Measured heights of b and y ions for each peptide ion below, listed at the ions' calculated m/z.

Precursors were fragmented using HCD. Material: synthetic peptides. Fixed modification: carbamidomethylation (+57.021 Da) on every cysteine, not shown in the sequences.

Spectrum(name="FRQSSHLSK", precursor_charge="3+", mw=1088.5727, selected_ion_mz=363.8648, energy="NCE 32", peakList=[(147.113, 100, "y1"), (606.299, 72, "b5"), (372.183, 60, "b6 2+"), (234.145, 38, "y2"), (743.358, 36, "b6"), (347.229, 26, "y3"), (242.648, 23, "y4 2+"), (304.177, 21, "b2")])

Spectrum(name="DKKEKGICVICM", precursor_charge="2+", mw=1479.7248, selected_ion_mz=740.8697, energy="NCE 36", peakList=[(310.089, 100, "y2"), (529.787, 26, "b9 2+"), (480.253, 15, "b8 2+"), (1058.566, 14, "b9"), (1171.650, 13, "b10"), (799.467, 11, "b7"), (501.267, 10, "b4"), (244.129, 9, "b2"), (586.329, 9, "b10 2+"), (150.058, 8, "y1"), (423.173, 8, "y3"), (629.362, 8, "b5"), (959.498, 7, "b8"), (372.224, 5, "b3"), (666.344, 4, "b11 2+"), (686.383, 3, "b6"), (980.473, 3, "y8"), (1237.610, 2, "y10"), (400.237, 2, "b7 2+"), (1109.515, 1, "y9"), (683.356, 1, "y11 2+")])

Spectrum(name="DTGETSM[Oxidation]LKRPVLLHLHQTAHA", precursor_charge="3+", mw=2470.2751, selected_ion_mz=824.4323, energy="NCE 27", peakList=[(227.114, 100, "y2"), (779.419, 65, "b14 2+"), (1035.075, 51, "y18 2+"), (904.490, 43, "b16 2+"), (1123.092, 36, "b20 2+"), (217.082, 36, "b2"), (777.400, 30, "y7"), (664.316, 29, "y6"), (399.199, 26, "y4"), (457.733, 25, "y8 2+"), (984.552, 25, "y17 2+"), (847.948, 25, "b15 2+"), (1128.108, 24, "y20 2+"), (298.151, 21, "y3")])

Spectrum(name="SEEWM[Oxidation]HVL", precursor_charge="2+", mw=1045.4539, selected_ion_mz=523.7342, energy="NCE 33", peakList=[(217.082, 100, "b2"), (368.229, 43, "y3"), (830.387, 33, "y6"), (515.265, 22, "y4"), (701.344, 20, "y5"), (132.102, 17, "y1"), (346.124, 16, "b3"), (231.170, 6, "y2"), (816.298, 4, "b6"), (351.176, 3, "y5 2+"), (959.429, 2, "y7"), (532.204, 2, "b4")])

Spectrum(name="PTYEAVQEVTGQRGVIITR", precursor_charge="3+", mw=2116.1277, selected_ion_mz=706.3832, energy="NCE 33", peakList=[(960.021, 100, "y17 2+"), (813.968, 74, "y15 2+"), (878.489, 61, "y16 2+"), (1010.545, 59, "y18 2+"), (728.915, 51, "y13 2+"), (778.449, 44, "y14 2+"), (199.108, 28, "b2"), (664.886, 16, "y12 2+"), (600.365, 14, "y11 2+"), (175.119, 12, "y1"), (491.214, 12, "b4"), (562.251, 9, "b5"), (658.425, 6, "y6"), (550.830, 6, "y10 2+"), (362.171, 5, "b3"), (661.319, 3, "b6"), (500.307, 2, "y9 2+"), (389.251, 2, "y3"), (276.167, 2, "y2"), (502.335, 2, "y4"), (918.420, 1, "b8"), (789.378, 1, "b7")])

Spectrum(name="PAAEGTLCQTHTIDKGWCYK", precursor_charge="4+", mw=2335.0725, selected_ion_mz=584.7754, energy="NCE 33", peakList=[(169.097, 100, "b2"), (848.882, 84, "y13 2+"), (585.784, 58, "y9 2+"), (713.308, 55, "y5"), (240.134, 46, "b3"), (984.459, 44, "y16 2+"), (470.207, 42, "y3"), (905.424, 39, "y14 2+"), (369.177, 36, "b4"), (527.246, 35, "b6"), (956.429, 31, "y7"), (704.838, 31, "y11 2+"), (841.403, 27, "y6"), (147.113, 27, "y1"), (310.176, 25, "y2"), (654.314, 25, "y10 2+"), (768.867, 21, "y12 2+"), (1170.561, 20, "y9"), (656.286, 19, "y4"), (640.330, 17, "b7"), (421.205, 16, "y6 2+"), (603.952, 16, "y14 3+"), (656.642, 13, "y16 3+"), (1069.514, 13, "y8"), (426.198, 12, "b5"), (723.335, 12, "y18 3+"), (1048.980, 11, "y17 2+"), (955.948, 11, "y15 2+"), (748.346, 11, "b14 2+"), (634.290, 10, "b12 2+"), (478.718, 8, "y7 2+"), (583.767, 8, "b11 2+"), (1307.620, 7, "y10"), (535.260, 6, "y8 2+"), (637.634, 5, "y15 3+"), (1408.668, 5, "y11"), (436.545, 4, "y10 3+")])

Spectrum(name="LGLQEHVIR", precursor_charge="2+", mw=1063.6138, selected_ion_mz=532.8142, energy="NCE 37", peakList=[(524.330, 100, "y4"), (653.373, 99, "y5"), (781.432, 91, "y6"), (175.119, 53, "y1"), (951.537, 42, "y8"), (387.271, 40, "y3"), (476.272, 37, "y8 2+"), (171.113, 36, "b2"), (288.203, 34, "y2"), (447.761, 19, "y7 2+"), (894.516, 16, "y7"), (262.669, 14, "y4 2+"), (391.219, 12, "y6 2+"), (284.197, 10, "b3"), (777.425, 7, "b7"), (678.357, 6, "b6"), (412.255, 3, "b4"), (327.190, 2, "y5 2+"), (541.298, 1, "b5"), (890.509, 1, "b8")])